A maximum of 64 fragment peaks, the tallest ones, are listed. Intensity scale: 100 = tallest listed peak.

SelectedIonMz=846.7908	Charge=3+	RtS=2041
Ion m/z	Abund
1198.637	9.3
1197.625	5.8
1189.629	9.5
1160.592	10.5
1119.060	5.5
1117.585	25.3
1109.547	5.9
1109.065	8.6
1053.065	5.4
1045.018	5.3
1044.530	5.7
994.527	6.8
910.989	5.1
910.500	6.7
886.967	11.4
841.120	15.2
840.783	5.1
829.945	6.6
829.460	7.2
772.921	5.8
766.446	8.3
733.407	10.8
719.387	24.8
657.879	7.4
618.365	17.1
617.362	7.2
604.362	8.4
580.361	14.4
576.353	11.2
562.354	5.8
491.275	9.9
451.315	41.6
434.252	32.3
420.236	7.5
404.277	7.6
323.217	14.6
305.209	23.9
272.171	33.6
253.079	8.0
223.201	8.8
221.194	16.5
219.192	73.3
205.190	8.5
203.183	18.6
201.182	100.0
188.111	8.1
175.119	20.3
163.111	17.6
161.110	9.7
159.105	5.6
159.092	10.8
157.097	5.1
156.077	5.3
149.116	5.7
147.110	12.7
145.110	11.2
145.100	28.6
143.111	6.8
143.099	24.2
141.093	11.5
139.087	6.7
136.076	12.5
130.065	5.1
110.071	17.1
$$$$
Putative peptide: (+304.21)-EGIDK(+304.21)YTENNWEK(+304.21)
Certainty: 99%
Competing matches: none close
Theoretical neutral mass: 2537.3530 Da
Explained intensity: 28%
Bond coverage: 11 of 12
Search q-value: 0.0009
Source protein: Prolyl 3-hydroxylase 1 (C7M84_009034, A0A423T7Z1)
Residues: 38-50
Precursor neutral mass: 2537.351 Da
Identified fragments:
  451.315 y1
  434.252 b1
  719.387 b4
  841.120 precursor-17(3+)
  580.361 y2
  136.076 imm Y
  886.967 b10(2+)
  576.353 b5(2+)
  159.092 imm W
  491.275 b2
  604.362 b3
  766.446 y3
  657.879 b6(2+)
  994.527 y5
  910.500 y9(2+)
  829.945 b9(2+)
  772.921 b8(2+)
  562.354 y2-18
  1044.530 b12(2+)
  1053.065 y12(2+)
  840.783 precursor-18(3+)

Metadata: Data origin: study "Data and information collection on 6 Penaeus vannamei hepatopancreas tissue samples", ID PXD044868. This one is from Penaeus vannamei. Experimental condition: material: hepatopancreas; treatment: white spot syndrome virus infection; time: 12 h post infection. Cleaved with trypsin. Source instrument: Q Exactive HF.